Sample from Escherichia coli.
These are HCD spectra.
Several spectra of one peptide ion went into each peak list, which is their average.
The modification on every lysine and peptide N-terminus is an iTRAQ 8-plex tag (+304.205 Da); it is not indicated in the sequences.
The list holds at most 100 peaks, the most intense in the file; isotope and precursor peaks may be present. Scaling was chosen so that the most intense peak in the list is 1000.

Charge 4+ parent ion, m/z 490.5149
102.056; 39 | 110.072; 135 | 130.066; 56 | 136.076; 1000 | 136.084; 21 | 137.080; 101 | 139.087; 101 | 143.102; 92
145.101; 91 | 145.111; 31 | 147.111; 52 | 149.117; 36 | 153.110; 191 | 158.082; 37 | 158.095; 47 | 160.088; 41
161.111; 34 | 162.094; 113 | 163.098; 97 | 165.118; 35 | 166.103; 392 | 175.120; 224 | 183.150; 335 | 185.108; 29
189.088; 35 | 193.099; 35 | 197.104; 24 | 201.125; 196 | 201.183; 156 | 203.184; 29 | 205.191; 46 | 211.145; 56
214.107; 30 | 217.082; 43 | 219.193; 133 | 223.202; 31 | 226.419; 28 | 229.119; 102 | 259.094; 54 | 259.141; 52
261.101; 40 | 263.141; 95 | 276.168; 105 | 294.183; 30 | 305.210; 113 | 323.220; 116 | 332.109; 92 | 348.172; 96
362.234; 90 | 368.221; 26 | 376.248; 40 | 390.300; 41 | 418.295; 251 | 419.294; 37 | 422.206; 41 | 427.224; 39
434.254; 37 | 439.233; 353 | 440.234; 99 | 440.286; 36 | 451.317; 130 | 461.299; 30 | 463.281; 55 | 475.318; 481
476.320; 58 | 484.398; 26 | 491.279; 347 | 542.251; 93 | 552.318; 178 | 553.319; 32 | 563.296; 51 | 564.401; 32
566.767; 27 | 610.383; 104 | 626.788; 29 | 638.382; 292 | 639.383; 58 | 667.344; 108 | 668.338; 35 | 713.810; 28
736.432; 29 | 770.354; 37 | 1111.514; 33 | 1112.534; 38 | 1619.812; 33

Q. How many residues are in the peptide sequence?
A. It contains 14 residues.

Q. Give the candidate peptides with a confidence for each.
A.
#1 LGYPITDDLDIYTR: 0.99

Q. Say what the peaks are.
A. 136.076 = Y immonium, 137.080 = Y immonium+i, 158.095 = y1-NH3, 175.120 = y1, 183.150 = int PI-CO, 189.088 = int TD-CO, 201.125 = int DL-CO, 211.145 = int PI, 217.082 = int TD, 229.119 = int DL, 259.141 = y2-NH3, 276.168 = y2, 305.210 = whole tag, 332.109 = int TDD, 390.300 = a1, 418.295 = b1, 419.294 = b1+i, 422.206 = y3-NH3, 427.224 = int PITD, 439.233 = y3, 440.234 = y3+i, 475.318 = b2, 476.320 = b2+i, 542.251 = int PITDD, 552.318 = y4, 553.319 = y4+i, 610.383 = a3, 638.382 = b3, 639.383 = b3+i, 667.344 = y5, 668.338 = y5+i, 1111.514 = y9, 1112.534 = y9+i